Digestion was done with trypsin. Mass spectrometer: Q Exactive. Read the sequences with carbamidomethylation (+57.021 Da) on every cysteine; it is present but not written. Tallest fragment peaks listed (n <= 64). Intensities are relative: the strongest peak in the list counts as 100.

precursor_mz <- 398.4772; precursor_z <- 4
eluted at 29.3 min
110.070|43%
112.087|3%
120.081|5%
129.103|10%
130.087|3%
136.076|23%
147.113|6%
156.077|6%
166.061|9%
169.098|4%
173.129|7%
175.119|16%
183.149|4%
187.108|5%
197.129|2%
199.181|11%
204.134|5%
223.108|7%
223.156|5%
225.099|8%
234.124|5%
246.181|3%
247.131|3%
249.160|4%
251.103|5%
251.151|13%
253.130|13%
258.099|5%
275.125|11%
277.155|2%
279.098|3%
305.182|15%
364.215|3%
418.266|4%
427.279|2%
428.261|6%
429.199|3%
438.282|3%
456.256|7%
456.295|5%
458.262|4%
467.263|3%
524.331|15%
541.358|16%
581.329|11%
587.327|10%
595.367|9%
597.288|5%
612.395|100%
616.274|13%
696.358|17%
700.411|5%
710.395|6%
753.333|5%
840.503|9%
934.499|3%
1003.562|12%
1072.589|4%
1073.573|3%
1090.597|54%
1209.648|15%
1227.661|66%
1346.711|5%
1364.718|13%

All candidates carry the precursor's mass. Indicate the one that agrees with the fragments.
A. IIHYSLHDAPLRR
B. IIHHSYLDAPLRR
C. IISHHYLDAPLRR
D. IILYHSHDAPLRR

B
Count of matched b and y ions: 6 for A, 10 for B, 7 for C and 5 for D.

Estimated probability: 99%
Peak labels: 110.07 = imm(H) | 112.09 = imm(R-17) | 136.08 = imm(Y) | 169.10 = int(AP) | 175.12 = y1 | 199.18 = a2 | 223.11 = int(SY-28) | 225.10 = int(HS) | 247.13 = int(HH-28) | 249.16 = int(YL-28) | 251.10 = int(SY) | 251.15 = b4^2 | 275.13 = int(HH) | 277.16 = int(YL) | 364.22 = y6^2 | 427.28 = y3-17 | 438.28 = int(APLR) | 524.33 = y4-17 | 541.36 = y4 | 595.37 = y5-17 | 612.40 = y5 | 710.40 = y6-17 | 840.50 = y7 | 1003.56 = y8 | 1072.59 = y9-18 | 1073.57 = y9-17 | 1090.60 = y9 | 1209.65 = y10-18 | 1227.66 = y10 | 1346.71 = y11-18 | 1364.72 = y11